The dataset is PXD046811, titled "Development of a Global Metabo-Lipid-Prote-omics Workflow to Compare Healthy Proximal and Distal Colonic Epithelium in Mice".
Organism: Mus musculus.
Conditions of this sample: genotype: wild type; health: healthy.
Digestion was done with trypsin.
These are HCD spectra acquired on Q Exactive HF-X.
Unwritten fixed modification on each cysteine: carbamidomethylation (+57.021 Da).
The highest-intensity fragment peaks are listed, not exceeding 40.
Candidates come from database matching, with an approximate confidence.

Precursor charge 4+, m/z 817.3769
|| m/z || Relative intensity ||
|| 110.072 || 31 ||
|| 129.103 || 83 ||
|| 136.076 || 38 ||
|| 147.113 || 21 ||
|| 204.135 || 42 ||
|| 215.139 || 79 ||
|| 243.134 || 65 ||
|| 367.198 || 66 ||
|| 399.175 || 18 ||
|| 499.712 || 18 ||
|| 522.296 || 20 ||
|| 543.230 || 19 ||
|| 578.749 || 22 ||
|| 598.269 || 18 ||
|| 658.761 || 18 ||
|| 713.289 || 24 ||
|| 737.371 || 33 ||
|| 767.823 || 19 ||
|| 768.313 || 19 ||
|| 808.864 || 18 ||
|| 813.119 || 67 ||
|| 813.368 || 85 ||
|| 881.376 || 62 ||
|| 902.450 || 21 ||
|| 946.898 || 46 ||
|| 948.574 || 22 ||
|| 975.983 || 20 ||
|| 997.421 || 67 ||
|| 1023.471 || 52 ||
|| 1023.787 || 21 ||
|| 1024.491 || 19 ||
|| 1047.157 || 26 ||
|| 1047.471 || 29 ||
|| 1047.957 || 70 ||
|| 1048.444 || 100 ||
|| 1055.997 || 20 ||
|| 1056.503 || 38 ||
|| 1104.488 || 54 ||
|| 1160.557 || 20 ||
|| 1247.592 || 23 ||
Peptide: KASEEDHSNSACFACVLLSHGEEDLIYGK 0.90
Modified residues: only the fixed ones
Molecular formula: C138H212N38O50S2
Calculated monoisotopic mass: 3265.4656 Da
Precursor mass error: +3.9 ppm
Bond coverage: 12 of 28
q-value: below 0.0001
Order not shown by the fragments: K1-H7, S8-N9, C15-L18, H20-I26
What each peak is:
- 813.368: prec-NH3 4+ isotope
- 129.103: y(1)-H2O
- 813.119: prec-NH3 4+
- 367.198: y(3)
- 204.135: y(2)
- 1056.503: y(18) 2+ isotope
- 136.076: imm(Y)
- 110.072: imm(H)
- 1247.592: y(11)
- 578.749: b(11) 2+
- 147.113: y(1)
- 902.450: y(16) 2+
- 1055.997: y(18) 2+
- 975.983: y(17) 2+
- 1160.557: y(10)
- 543.230: b(10) 2+
- 767.823: b(14) 2+
- 658.761: b(12) 2+
- 499.712: b(9) 2+
- 399.175: b(7) 2+